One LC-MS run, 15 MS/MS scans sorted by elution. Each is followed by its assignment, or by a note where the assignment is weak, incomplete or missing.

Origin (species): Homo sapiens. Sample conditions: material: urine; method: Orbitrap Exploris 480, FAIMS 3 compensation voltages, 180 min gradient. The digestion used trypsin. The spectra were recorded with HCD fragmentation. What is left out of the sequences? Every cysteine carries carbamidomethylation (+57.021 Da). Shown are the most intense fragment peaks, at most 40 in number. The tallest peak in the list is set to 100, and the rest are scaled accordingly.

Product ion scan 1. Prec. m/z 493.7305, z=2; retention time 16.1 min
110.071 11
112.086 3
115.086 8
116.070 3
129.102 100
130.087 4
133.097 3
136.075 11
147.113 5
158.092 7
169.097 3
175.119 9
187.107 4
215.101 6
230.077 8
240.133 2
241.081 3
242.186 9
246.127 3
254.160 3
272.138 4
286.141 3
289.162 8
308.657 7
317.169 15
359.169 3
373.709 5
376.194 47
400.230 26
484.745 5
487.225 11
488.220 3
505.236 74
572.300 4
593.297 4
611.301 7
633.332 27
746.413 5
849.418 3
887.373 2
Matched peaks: 400.230 y3, 215.101 b2, 187.107 a2, 112.086 immonium R-17, 286.141 b3, 887.373 y8
Peptide: VDADADPRQ [0.30]

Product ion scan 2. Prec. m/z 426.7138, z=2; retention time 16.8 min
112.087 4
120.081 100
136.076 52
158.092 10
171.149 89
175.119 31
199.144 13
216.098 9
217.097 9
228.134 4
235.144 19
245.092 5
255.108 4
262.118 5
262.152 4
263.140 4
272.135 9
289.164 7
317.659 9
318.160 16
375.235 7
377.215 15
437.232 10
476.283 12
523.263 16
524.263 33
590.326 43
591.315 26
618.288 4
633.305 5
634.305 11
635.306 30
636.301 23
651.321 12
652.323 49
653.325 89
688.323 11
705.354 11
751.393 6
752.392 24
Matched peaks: 120.081 immonium F, 175.119 y1, 591.315 y5, 377.215 y3, 476.283 y4, 705.354 y6, 688.323 y6-17, 158.092 y1-17, 262.118 b2, 245.092 b2-17, 112.087 immonium R-17
Peptide: FNDVTTR [0.99]
Chemical formula: C36H57N11O13
Error: -0.8 ppm
Share of listed intensity explained: 27%
Organism: Homo sapiens
Cleavage: one end was not made by the enzyme
Residues whose order the peaks leave open: none

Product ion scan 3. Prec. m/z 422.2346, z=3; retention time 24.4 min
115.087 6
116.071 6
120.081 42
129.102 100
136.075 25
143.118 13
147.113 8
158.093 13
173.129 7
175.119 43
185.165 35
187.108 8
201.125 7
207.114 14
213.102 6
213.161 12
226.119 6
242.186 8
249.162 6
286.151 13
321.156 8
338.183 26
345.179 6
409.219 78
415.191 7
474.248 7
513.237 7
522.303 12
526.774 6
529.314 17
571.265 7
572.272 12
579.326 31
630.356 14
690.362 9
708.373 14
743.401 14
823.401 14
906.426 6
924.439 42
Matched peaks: 409.219 y3, 175.119 y1, 924.439 y8, 185.165 a2, 579.326 y5, 338.183 y2, 136.075 immonium Y, 743.401 b7, 708.373 y6, 823.401 y7, 158.093 y1-17, 213.161 b2, 522.303 y4, 690.362 y6-18, 242.186 int(LK), 321.156 y2-17, 906.426 y8-18, 345.179 int(KTD), 526.774 y9(2+)
Peptide: VLKTDEGIAYR [0.99]
Chemical formula: C56H93N15O18
Error: -0.3 ppm
Share of listed intensity explained: 56%
Organism: Homo sapiens
Cleavage: one end was not made by the enzyme
Residues whose order the peaks leave open: V1-L2

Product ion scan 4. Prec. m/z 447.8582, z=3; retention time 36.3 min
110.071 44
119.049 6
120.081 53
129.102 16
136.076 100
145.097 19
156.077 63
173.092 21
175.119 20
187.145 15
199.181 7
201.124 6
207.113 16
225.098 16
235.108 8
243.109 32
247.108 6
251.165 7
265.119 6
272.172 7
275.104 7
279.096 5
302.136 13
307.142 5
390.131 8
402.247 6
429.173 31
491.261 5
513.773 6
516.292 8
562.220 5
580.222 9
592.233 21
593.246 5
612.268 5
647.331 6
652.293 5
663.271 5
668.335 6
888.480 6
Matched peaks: 136.076 immonium Y, 156.077 y1, 110.071 immonium H, 243.109 y2, 429.173 y4, 173.092 b2, 592.233 y5, 145.097 a2, 225.098 y2-18, 207.113 int(AY-28), 302.136 b3, 580.222 b5, 235.108 int(AY), 663.271 y6, 562.220 b5-18, 279.096 int(YD)
Peptide: TAEYDVAYGESH [0.99]
Chemical formula: C58H80N14O23
Error: +0.5 ppm
Share of listed intensity explained: 64%
Organism: Homo sapiens
Cleavage: one end was not made by the enzyme
Residues whose order the peaks leave open: T1-A2, Y4-D5, G9-E10

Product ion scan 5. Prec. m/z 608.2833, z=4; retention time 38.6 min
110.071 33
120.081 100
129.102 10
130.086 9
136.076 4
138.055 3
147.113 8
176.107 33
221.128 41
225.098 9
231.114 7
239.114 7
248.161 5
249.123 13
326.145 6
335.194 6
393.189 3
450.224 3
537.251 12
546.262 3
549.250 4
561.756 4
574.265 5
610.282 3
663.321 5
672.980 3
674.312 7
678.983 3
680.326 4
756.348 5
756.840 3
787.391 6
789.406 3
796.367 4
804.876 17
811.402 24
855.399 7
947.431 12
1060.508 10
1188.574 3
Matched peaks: 120.081 immonium F, 221.128 a2, 110.071 immonium H, 804.876 y14(2+), 249.123 b2, 947.431 y8, 537.251 y5, 1060.508 y9, 129.102 y1-18, 130.086 y1-17, 225.098 int(SH), 147.113 y1, 674.312 y6, 239.114 int(HT), 855.399 y15(2+), 231.114 b2-18, 326.145 int(TSH), 335.194 y3, 787.391 y7, 663.321 y11(2+), 248.161 y2, 756.348 y13(2+), 796.367 y14-17(2+), 450.224 y4, 393.189 int(HTPG), 1188.574 y10, 678.983 y18(3+)
Peptide: FTFTSHTPGEHQICLHSN[Deamidated]STK [0.98]
Chemical formula: C105H156N30O35S
Error: -1.2 ppm
Share of listed intensity explained: 79%
Organism: Homo sapiens
Residues whose order the peaks leave open: F1-T2, T4-H6, G9-E10

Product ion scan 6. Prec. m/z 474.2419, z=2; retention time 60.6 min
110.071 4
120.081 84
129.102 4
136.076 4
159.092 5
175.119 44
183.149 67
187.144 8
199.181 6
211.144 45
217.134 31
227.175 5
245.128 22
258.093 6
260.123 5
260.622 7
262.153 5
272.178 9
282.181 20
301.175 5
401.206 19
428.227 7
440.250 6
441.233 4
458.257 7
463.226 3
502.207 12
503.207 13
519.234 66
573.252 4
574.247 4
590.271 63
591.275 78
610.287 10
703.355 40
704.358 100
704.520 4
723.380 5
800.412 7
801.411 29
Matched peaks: 120.081 immonium F, 183.149 int(PL-28), 519.234 y4, 590.271 y5, 211.144 int(PL), 175.119 y1, 703.355 y6, 217.134 a2, 245.128 b2, 282.181 int(PLA), 502.207 y4-17, 800.412 y7, 258.093 int(PC), 260.123 y4(2+), 262.153 y2
Peptide: FPLAPCSR [0.99]
Chemical formula: C42H66N12O11S
Error: -0.2 ppm
Share of listed intensity explained: 60%
Cleavage: one end was not made by the enzyme
Residues whose order the peaks leave open: P5-C6

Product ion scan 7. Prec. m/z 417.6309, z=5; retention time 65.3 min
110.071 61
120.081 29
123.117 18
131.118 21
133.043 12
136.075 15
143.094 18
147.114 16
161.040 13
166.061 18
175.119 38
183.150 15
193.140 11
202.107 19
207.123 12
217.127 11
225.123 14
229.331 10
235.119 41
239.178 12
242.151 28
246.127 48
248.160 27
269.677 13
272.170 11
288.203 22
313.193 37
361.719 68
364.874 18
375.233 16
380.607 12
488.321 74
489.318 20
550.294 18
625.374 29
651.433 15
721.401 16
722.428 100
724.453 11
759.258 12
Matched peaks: 722.428 y6, 488.321 y4, 361.719 y6(2+), 110.071 immonium H, 235.119 int(PH), 175.119 y1, 313.193 y5(2+), 625.374 y5, 242.151 b2, 364.874 y9(3+), 375.233 y3, 225.123 b2-17, 207.123 int(PH-28), 133.043 immonium C(cam)
Peptide: LQQVLHAGSGPCLPHLLSR with an M+1 precursor [0.90]
Chemical formula: C91H151N29O25S
Share of listed intensity explained: 55%
Organism: Homo sapiens
Residues whose order the peaks leave open: L1-Q2, Q3-G10, P11-L13, L17-S18

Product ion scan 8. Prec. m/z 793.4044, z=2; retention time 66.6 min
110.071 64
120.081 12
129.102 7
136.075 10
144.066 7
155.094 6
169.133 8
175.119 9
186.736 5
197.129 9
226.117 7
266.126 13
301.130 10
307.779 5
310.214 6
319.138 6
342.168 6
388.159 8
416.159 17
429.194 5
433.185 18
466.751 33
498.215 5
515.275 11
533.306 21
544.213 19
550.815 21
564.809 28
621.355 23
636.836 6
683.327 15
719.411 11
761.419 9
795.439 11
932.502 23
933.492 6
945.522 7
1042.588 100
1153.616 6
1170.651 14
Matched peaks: 1042.588 y10, 110.071 immonium H, 533.306 y5, 544.213 b4, 416.159 b3, 1170.651 y11, 266.126 int(HQ), 301.130 int(YH), 136.075 immonium Y, 175.119 y1, 761.419 y7, 388.159 a3, 226.117 int(QP), 945.522 y9, 1153.616 y11-17
Peptide: N[Deamidated]YHQPAILN[Deamidated]SSALR [0.75]

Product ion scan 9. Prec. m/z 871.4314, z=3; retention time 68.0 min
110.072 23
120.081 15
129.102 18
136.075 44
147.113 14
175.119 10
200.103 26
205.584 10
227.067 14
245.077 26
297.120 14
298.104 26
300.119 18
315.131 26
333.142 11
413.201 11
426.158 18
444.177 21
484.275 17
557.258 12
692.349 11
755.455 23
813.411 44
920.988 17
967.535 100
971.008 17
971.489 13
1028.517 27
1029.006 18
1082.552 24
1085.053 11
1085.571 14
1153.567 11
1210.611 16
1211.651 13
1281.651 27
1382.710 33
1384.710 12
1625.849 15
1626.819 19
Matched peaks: 967.535 y9, 813.411 y16(2+), 1382.710 y13, 1028.517 y20(2+), 1281.651 y12, 245.077 b2, 298.104 b3-18, 315.131 int(DAQ), 200.103 int(AQ), 1082.552 y10, 755.455 y7, 444.177 b4, 426.158 b4-18, 129.102 y1-18, 971.008 y19(2+), 484.275 y9(2+), 1210.611 y11, 1625.849 y16, 227.067 b2-18, 147.113 y1, 557.258 b5, 1085.053 y21(2+)
Peptide: EDAQIN[Deamidated]TTIGSVTAQDPDAARNPVK [0.90]
Chemical formula: C108H178N32O43
Error: -0.1 ppm
Share of listed intensity explained: 66%
Organism: Homo sapiens
Residues whose order the peaks leave open: E1-D2, A3-Q4, T7-I9, G10-V12, P17-D18, A19-V24

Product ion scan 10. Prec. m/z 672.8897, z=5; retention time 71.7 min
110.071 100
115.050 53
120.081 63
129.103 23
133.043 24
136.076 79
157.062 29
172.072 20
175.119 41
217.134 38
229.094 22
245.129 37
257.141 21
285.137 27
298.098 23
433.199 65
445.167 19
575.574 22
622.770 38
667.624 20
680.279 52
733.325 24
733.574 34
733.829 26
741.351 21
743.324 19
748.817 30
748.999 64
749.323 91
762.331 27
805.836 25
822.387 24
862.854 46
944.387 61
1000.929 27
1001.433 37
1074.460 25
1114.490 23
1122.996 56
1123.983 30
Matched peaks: 110.071 immonium H, 136.076 immonium Y, 433.199 y7(2+), 748.999 y18(3+), 120.081 immonium F, 944.387 y15(2+), 1122.996 y18(2+), 115.050 b2, 680.279 y11(2+), 862.854 y14(2+), 175.119 y1, 622.770 y10(2+), 217.134 int(FP-28), 1001.433 b18(2+), 245.129 int(FP), 748.817 y12(2+), 285.137 int(HF), 1000.929 y16(2+), 1074.460 y17(2+), 805.836 y13(2+), 133.043 immonium C(cam), 298.098 int(CH), 1114.490 y18-17(2+), 229.094 b3, 575.574 y14(3+), 257.141 int(HF-28), 172.072 int(GN), 667.624 y16(3+), 445.167 int(CHF)
Peptide: GGNSN[Deamidated]GALCHFPFLYNNHN[Deamidated]YTDCTSEGRR [0.75]

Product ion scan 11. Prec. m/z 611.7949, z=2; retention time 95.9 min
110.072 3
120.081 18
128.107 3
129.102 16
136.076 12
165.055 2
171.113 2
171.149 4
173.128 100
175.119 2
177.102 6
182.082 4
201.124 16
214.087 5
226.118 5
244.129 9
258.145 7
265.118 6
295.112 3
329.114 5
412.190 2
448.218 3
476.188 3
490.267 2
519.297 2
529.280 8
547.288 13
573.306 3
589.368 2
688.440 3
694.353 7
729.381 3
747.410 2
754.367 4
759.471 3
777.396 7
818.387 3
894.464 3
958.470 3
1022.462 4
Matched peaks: 173.128 a2, 120.081 immonium F, 201.124 b2, 136.076 immonium Y, 244.129 int(DK), 258.145 b3, 265.118 y2-64, 329.114 y2, 182.082 y1, 1022.462 y8, 295.112 int(FM[Oxidation]), 818.387 y6, 448.218 int(GFDK), 958.470 y8-64, 894.464 b8, 729.381 b7-18, 476.188 y3, 412.190 y3-64, 747.410 b7, 490.267 int(FDKV), 171.113 int(LG)
Peptide: SLGFDKVFM[Oxidation]Y [0.99]
Chemical formula: C58H83N11O16S
Error: +1.0 ppm
Share of listed intensity explained: 68%
Organism: Homo sapiens
Cleavage: one end was not made by the enzyme
Residues whose order the peaks leave open: S1-L2, D5-V7

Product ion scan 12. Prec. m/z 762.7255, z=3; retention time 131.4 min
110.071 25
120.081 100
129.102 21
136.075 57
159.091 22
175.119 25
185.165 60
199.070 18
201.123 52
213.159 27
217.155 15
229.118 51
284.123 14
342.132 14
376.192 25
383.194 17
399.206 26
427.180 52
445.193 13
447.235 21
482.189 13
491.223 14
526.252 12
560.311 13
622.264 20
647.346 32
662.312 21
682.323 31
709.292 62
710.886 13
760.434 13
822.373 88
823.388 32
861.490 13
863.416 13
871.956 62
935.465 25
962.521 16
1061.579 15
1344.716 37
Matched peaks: 120.081 immonium F, 871.956 y17(2+), 427.180 b4-18, 201.123 a2, 229.118 b2, 1344.716 y13, 647.346 y6, 175.119 y1, 447.235 y4, 383.194 int(PAN[Deamidated]V), 962.521 y9, 1061.579 y10, 284.123 int(PAN[Deamidated]), 861.490 y8, 760.434 y7, 445.193 b4, 560.311 y5, 526.252 b5-18
Peptide: DLESVPPGFPAN[Deamidated]VTTLSLSANR [0.90]
Chemical formula: C100H160N26O35
Error: +0.3 ppm
Share of listed intensity explained: 46%
Organism: Homo sapiens
Residues whose order the peaks leave open: D1-L2, E3-S4, P6-F9, P10-N12, S19-N21

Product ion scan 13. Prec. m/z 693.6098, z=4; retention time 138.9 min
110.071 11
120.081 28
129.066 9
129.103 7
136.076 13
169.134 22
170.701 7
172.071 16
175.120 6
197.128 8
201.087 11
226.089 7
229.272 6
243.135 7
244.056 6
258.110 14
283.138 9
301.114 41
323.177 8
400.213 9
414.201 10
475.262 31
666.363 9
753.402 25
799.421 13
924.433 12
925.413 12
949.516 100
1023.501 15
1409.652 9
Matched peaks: 949.516 y9, 301.114 b3, 475.262 y9(2+), 120.081 immonium F, 753.402 y7, 169.134 int(VP-28), 172.071 b2, 110.071 immonium H, 201.087 int(AE), 414.201 b4, 666.363 y6, 197.128 int(VP), 243.135 int(EI), 175.120 y1
Peptide: [Carbamyl]-GAEIVADTFRDFAVSTVPVSGPSHLR [0.40]

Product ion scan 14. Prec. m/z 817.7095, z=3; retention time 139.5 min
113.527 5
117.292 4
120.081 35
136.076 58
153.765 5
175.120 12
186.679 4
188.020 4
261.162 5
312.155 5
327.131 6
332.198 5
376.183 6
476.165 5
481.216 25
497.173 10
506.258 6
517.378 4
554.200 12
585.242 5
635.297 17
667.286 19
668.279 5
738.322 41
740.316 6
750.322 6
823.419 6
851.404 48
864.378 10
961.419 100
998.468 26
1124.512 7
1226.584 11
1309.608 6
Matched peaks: 961.419 y8, 136.076 immonium Y, 851.404 b8, 738.322 b7, 120.081 immonium F, 998.468 b9, 481.216 y8(2+), 667.286 b6, 635.297 y5, 175.120 y1, 554.200 b5, 1226.584 b11, 497.173 b4, 864.378 y7, 750.322 y6, 1309.608 b12-18, 506.258 y4, 327.131 int(PND), 261.162 int(IF), 332.198 int(AIF)
Peptide: DN[Ammonia-loss]FHGLAIFLDTYPNDETTER [0.70]

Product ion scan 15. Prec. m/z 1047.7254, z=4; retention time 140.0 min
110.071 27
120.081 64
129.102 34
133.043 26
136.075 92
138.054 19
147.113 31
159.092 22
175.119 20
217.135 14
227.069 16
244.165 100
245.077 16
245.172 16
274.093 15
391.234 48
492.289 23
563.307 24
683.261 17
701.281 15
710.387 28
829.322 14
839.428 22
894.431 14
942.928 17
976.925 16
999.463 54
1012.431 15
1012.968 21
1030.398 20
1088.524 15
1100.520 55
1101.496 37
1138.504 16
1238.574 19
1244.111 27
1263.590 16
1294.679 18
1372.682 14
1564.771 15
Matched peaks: 244.165 y2, 136.075 immonium Y, 120.081 immonium F, 1100.520 y9, 999.463 y8, 391.234 y3, 129.102 y1-18, 147.113 y1, 710.387 y6, 110.071 immonium H, 133.043 immonium C(cam), 492.289 y4, 839.428 y7, 1030.398 b10-17, 227.069 int(ED-18), 1263.590 y10, 245.077 int(ED), 701.281 b7-17, 829.322 b8-18
Peptide: QSTGQDTEAELQDATLALHGLTVEDEGN[Deamidated]YTCEFATFPK [0.30] or Q[Deamidated]STGQDTEAELQDATLALHGLTVEDEGNYTCEFATFPK [0.10] or QSTGQDTEAELQ[Deamidated]DATLALHGLTVEDEGNYTCEFATFPK [0.10] or QSTGQ[Deamidated]DTEAELQDATLALHGLTVEDEGNYTCEFATFPK [0.05]